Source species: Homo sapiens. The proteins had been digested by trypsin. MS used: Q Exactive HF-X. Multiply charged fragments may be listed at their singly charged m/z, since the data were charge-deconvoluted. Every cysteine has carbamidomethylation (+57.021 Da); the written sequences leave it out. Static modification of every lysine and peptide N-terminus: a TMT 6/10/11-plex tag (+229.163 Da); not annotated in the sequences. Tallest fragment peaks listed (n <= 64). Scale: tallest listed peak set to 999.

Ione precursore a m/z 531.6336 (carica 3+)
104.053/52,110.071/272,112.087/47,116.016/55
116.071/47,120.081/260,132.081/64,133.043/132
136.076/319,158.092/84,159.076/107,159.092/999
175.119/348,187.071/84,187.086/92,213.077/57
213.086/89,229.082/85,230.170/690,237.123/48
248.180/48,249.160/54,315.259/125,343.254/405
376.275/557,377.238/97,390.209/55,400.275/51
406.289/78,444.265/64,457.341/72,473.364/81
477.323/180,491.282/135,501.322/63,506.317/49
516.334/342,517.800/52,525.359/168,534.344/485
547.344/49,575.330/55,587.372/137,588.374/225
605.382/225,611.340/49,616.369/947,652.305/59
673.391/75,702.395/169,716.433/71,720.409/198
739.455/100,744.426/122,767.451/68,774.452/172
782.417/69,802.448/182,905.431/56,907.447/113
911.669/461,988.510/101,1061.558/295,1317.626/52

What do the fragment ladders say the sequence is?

The precursor's neutral mass is 1591.879 Da, given m/z 531.6336 and charge 3+.

Series: y; read from: C-terminus; start: water plus a proton (19.018):
y1 376.275: +357.257 = K(+229.16)
y2 477.323: +101.048 = T
y3 534.344: +57.021 = G
y4 605.382: +71.038 = A
y5 720.409: +115.027 = D
Interval from the last y ion to the full peptide (MH+): 872.48 = unidentified residues

We read the b series from the N-terminus, starting from a proton (1.007):
b1 343.254: +342.247 = L/I with the terminal +229.16
b3 616.369: +273.115 = a gap that may be C(+57.02) + L/I, or S + W (this step gives no order)
b4 802.448: +186.079 = W
b ion 988.510: +186.062 = a gap that may be W, or A + D, or E + G (this step gives no order)

Between the cleavages of b 802.448 and y 720.409, by the precursor mass: 71.04 = A

Together the steps give L<273.115>WADAGTK, with each open stretch written as its mass. Each L may be isoleucine.

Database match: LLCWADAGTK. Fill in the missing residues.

273.115 Da is LC(+57.02), whose residues add up to 273.115.
The peptide's calculated mass is 1591.880 Da.

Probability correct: 0.99
Labelled peaks:
m/z 133.04: imm. C(cam)
m/z 159.08: internal GT
m/z 159.09: imm. W
m/z 187.07: internal AD
m/z 230.17: tag ion
m/z 315.26: a1
m/z 343.25: b1
m/z 376.28: y1
m/z 477.32: y2
m/z 516.33: y3-H2O
m/z 534.34: y3
m/z 587.37: y4-H2O
m/z 588.37: a3
m/z 605.38: y4
m/z 616.37: b3
m/z 702.40: y5-H2O
m/z 720.41: y5
m/z 774.45: a4
m/z 802.45: b4
m/z 988.51: b6